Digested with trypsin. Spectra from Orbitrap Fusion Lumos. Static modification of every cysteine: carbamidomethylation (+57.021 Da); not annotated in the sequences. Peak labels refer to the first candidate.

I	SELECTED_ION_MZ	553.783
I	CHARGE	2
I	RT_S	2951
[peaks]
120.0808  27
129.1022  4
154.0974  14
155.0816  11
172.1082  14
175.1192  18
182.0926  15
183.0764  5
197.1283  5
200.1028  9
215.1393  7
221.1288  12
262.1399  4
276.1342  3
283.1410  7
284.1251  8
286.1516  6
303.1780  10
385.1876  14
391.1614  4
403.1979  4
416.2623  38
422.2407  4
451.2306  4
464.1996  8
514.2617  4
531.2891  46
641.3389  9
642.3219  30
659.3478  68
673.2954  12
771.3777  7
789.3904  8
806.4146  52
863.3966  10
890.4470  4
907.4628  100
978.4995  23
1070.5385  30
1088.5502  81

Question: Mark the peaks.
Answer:
907.4628 y7
659.3478 y5
806.4146 y6
531.2891 y4
416.2623 y3
642.3219 y5-NH3
120.0808 Imm-F
978.4995 y8
175.1192 y1
182.0926 b2-H2O
172.1082 a2
673.2954 b6-H2O
303.1780 y2
641.3389 y5-H2O
200.1028 b2
789.3904 y6-NH3
284.1251 b3-NH3
283.1410 b3-H2O
286.1516 y2-NH3
183.0764 b2-NH3
514.2617 y4-NH3
391.1614 FQD internal
276.1342 FQ internal

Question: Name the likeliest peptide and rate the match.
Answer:
- QATFQDLQR	99%

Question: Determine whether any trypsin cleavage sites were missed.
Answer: Zero.

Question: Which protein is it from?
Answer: Polycystin domain-containing protein (g.19943, A0A1B6GVF8, Cuerna arida), residues 331 to 339.

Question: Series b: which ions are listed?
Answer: b2.